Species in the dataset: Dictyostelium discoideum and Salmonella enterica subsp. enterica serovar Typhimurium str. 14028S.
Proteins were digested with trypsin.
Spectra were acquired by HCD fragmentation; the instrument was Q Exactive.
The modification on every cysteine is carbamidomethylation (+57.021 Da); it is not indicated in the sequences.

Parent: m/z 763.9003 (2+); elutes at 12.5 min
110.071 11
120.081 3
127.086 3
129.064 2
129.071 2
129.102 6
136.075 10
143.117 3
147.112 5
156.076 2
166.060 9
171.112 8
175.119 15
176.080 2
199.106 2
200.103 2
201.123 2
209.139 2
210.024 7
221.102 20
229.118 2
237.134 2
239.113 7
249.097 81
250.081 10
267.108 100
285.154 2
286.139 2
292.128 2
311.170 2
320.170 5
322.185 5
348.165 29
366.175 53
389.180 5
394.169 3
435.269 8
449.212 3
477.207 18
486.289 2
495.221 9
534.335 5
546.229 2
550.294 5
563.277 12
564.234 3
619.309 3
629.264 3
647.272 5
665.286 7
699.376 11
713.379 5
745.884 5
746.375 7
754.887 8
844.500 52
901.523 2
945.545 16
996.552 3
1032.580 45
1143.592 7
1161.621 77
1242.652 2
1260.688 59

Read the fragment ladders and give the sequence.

The precursor ion (m/z 763.9003, charge 2+) has a neutral mass of 1525.786 Da.

y series, C-terminal end first, starting from the mass of water plus a proton (19.018):
y1 175.119: +156.101 = R
y2 322.185: +147.066 = F
y3 435.269: +113.084 = L/I
y4 534.335: +99.066 = V
y(n) 844.500: +310.165 = an open gap
y(n) 945.545: +101.045 = T
y(n) 1032.580: +87.035 = S
y(n) 1161.621: +129.041 = E
y(n) 1260.688: +99.067 = V
Taking the last y ion from MH+ leaves 266.11 = a gap that could be E + H

b ladder (N-terminus first), start = proton (1.007):
b2 267.108: +266.101 = a gap that could be E + H
b3 366.175: +99.067 = V
b4 495.221: +129.046 = E

These steps get as far as (266.101 Da)VEST(310.165 Da)VLFR, leaving the gaps open. I and L are not distinguished.

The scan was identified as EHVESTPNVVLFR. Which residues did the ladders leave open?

Gap 266.101 -> EH (266.102)
Gap 310.165 -> PNV (310.164)
Peptide mass: 1525.789 Da (calculated).

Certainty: high
Matched peaks:
* 110.071 = imm(H)
* 120.081 = imm(F)
* 171.112 = int(TP-CO)
* 175.119 = y1
* 199.106 = int(TP)
* 201.123 = int(VE-CO)
* 209.139 = int(HV-CO)
* 229.118 = int(VE)
* 237.134 = int(HV)
* 239.113 = a2
* 249.097 = b2-H2O
* 267.108 = b2
* 286.139 = int(STP)
* 311.170 = int(PNV)
* 322.185 = y2
* 348.165 = b3-H2O
* 366.175 = b3
* 435.269 = y3
* 477.207 = b4-H2O
* 495.221 = b4
* 534.335 = y4
* 564.234 = b5-H2O
* 665.286 = b6-H2O
* 699.376 = y12^2
* 754.887 = precursor-H2O^2
* 844.500 = y7
* 945.545 = y8
* 1032.580 = y9
* 1161.621 = y10
* 1260.688 = y11